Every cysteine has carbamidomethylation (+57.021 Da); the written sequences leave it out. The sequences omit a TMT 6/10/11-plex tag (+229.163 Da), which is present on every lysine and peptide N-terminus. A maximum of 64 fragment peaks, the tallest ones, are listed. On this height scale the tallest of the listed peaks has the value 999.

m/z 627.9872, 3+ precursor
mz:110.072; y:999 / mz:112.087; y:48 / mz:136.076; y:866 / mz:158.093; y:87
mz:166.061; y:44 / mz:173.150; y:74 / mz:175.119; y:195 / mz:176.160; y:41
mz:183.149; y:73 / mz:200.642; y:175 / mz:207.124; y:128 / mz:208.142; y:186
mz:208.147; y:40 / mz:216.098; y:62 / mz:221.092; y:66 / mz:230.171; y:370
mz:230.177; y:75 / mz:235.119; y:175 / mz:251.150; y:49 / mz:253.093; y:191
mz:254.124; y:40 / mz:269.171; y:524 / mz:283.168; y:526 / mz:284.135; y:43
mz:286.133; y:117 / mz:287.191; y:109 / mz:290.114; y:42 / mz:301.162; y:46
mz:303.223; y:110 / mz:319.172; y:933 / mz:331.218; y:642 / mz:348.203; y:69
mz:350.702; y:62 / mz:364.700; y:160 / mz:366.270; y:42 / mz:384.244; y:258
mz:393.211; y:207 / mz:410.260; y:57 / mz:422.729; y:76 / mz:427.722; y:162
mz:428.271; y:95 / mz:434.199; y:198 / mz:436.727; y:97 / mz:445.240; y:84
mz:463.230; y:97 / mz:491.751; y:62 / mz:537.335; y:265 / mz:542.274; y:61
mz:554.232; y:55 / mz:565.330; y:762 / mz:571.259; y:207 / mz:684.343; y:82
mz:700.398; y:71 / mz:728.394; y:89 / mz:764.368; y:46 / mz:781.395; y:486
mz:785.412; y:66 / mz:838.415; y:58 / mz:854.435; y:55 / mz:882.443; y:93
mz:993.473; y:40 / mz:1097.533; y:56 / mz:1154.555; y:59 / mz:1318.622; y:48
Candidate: TPHYGSQTPLHDGSR (confident)
Mods: only the fixed ones; Calculated mass: 1880.9332 Da; Precursor mass error: +3.5 ppm; Share of listed intensity explained: 81%; Precursor neutral mass: 1880.940 Da; Order taken from the database: G13-S14
Annotation: y1 at 175.119, y3 at 319.172, y4 at 434.199, y5 at 571.259, y5^2+ at 286.133, y6 at 684.343, y7 at 781.395, y8 at 882.443, y10 at 1097.533, y11 at 1154.555, b1 at 331.218, b2 at 428.271, b3 at 565.330, b3^2+ at 283.168, b4 at 728.394, b4^2+ at 364.700, b5 at 785.412, b5^2+ at 393.211, b6^2+ at 436.727, y1-NH3 at 158.093, y3-H2O at 301.162, y5-NH3 at 554.232, y7-NH3 at 764.368, y9-NH3 at 993.473, b2-H2O at 410.260, b6-H2O^2+ at 427.722, b7-H2O^2+ at 491.751, b8-H2O^2+ at 542.274, a1 at 303.223, a3 at 537.335, a4 at 700.398, internal-PH-CO at 207.124, internal-SQ at 216.098, internal-YG at 221.092, internal-PH at 235.119, internal-LH at 251.150, internal-HD at 253.093, internal-PLH at 348.203, internal-PLHD at 463.230, imm(H) at 110.072, imm(R-NH3) at 112.087, imm(Y) at 136.076, tag ion at 230.171

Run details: The analysed material came from Homo sapiens. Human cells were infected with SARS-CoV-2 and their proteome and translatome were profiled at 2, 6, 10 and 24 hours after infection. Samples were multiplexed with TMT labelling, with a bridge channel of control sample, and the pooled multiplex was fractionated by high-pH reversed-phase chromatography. The sample: run type: fraction series; material: cells; fraction: 7. Protein digestion was performed with trypsin. Data were collected with HCD fragmentation on Q Exactive HF.